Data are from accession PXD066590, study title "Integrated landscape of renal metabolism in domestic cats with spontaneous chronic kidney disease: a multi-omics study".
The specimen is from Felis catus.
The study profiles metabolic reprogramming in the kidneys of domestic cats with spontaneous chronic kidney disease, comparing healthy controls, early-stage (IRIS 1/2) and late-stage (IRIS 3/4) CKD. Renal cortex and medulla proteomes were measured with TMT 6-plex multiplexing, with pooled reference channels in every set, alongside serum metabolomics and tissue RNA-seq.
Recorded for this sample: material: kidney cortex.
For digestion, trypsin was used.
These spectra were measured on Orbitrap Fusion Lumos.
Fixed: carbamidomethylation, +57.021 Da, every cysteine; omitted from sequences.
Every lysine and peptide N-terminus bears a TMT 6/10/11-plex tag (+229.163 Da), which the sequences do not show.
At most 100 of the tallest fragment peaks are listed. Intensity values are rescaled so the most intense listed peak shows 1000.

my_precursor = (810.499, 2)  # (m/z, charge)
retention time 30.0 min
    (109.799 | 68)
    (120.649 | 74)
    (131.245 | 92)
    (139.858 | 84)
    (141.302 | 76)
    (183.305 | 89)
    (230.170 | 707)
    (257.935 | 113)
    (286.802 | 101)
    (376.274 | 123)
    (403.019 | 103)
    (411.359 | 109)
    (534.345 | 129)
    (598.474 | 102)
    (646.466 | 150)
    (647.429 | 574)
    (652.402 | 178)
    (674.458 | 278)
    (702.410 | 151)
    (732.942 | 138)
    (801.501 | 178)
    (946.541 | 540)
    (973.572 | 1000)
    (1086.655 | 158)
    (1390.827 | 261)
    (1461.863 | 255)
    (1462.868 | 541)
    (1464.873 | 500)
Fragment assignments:
whole tag: 230.170
y1: 376.274
y3: 534.345
a2: 646.466
y4: 647.429
y8^2: 652.402
b2: 674.458
precursor-H2O^2: 801.501
y7: 946.541
b5: 973.572
b6: 1086.655
Top hit: SKPSDLGTK
Posterior probability: 98%
Mods: only the fixed ones; Chemical formula: C63[13C]12H129N14[15N]3O21; Share of listed intensity explained: 58%; Backbone bonds with an ion: 5 of 8; Protein match: Stress-induced-phosphoprotein 1 (STIP1, A0ABI8AM07); Protein positions: 161-169; Species: Felis catus; Precursor neutral mass: 1618.983 Da; Order not shown by the fragments: P3-D5, G7-T8